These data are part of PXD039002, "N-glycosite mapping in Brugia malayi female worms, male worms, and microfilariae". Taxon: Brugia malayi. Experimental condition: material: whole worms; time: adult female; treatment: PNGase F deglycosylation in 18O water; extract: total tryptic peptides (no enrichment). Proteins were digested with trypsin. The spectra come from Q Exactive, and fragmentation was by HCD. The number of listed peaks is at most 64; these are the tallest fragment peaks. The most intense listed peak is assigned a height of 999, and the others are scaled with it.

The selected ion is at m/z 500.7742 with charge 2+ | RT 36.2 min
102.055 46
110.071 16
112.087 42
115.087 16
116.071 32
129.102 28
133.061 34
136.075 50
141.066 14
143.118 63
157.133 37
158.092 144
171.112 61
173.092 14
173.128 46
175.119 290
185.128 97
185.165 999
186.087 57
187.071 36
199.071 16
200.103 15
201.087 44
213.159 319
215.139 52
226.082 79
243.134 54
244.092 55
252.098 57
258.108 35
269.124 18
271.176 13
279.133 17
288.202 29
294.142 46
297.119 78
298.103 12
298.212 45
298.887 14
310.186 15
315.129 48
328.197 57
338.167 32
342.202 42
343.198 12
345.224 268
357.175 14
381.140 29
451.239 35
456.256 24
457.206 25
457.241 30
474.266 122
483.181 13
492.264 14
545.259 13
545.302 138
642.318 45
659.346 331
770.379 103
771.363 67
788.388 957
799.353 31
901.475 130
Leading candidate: VIENAEGIR, very strong, 99%
Chemical formula: C42H73N13O15
Theoretical neutral mass: 999.5349 Da
Cleavages seen: 8 of 8
From protein: Bm13662, isoform a (bma-hsp-6, A0A0H5S7C6)
Taxon: Brugia malayi
Observed mass: 999.534 Da
Order taken from the database: none
Peak assignments:
| m/z | ion |
|---|---|
| 102.055 | Imm-E |
| 112.087 | Imm-R-NH3 |
| 143.118 | int GI-CO |
| 158.092 | y1-NH3 |
| 171.112 | int GI |
| 173.092 | int AE-CO |
| 175.119 | y1 |
| 185.165 | a2 |
| 186.087 | int NA |
| 187.071 | int EG |
| 201.087 | int AE |
| 213.159 | b2 |
| 215.139 | int IE-CO |
| 226.082 | int EN-H2O |
| 243.134 | int IE |
| 244.092 | int EN |
| 258.108 | int AEG |
| 271.176 | y2-NH3 |
| 288.202 | y2 |
| 297.119 | int ENA-H2O |
| 315.129 | int ENA |
| 328.197 | y3-NH3 |
| 342.202 | b3 |
| 345.224 | y3 |
| 357.175 | int IEN |
| 451.239 | y8^2 |
| 456.256 | y4-H2O |
| 457.241 | y4-NH3 |
| 474.266 | y4 |
| 492.264 | parent-NH3^2 |
| 545.302 | y5 |
| 642.318 | y6-NH3 |
| 659.346 | y6 |
| 770.379 | y7-H2O |
| 771.363 | y7-NH3 |
| 788.388 | y7 |
| 901.475 | y8 |